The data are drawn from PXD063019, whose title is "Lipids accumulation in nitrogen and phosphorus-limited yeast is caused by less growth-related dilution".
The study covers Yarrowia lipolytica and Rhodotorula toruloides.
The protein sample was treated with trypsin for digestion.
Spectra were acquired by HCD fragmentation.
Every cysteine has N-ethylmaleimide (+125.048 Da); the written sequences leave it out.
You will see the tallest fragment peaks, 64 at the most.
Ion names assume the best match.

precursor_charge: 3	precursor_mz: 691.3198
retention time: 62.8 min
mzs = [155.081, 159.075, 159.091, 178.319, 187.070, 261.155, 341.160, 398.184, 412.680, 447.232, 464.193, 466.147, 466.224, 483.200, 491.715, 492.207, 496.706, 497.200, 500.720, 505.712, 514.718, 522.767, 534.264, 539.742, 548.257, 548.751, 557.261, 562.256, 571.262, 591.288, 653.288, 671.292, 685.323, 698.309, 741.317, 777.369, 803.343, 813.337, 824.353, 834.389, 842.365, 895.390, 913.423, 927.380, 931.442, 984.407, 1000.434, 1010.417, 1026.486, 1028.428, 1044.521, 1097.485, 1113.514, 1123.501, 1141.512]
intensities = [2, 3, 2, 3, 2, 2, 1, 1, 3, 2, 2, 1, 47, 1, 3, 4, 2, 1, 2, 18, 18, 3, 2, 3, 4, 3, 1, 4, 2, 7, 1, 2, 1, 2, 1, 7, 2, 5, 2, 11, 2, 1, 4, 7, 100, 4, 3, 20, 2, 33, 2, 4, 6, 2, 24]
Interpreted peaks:
PG internal 155.081
a2 159.075
Imm-W 159.091
b2 187.070
y3 261.155
PGW internal 341.160
PGWG internal 398.184
y4 447.232
b8^2 464.193
y9^2 466.224
b9-18^2 505.712
b9^2 514.718
y10^2 522.767
y5 534.264
b10-18^2 562.256
b10^2 571.262
y6 591.288
PGWGSW internal 671.292
p-18^3 685.323
b6 698.309
PREEDN internal 741.317
y7 777.369
b7 813.337
y8 834.389
y9-18 913.423
b8 927.380
y9 931.442
a9 1000.434
b9-18 1010.417
b9 1028.428
y10 1044.521
a10 1113.514
b10-18 1123.501
b10 1141.512
Likeliest peptide: DAPREEDNTLPGWGSWGGK (confidence 99%)
PTMs: none
Chemical formula: C90H130N26O31
Theoretical neutral mass: 2070.9395 Da
Backbone bonds with an ion: 12 of 18
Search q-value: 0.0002
Measured neutral mass: 2070.938 Da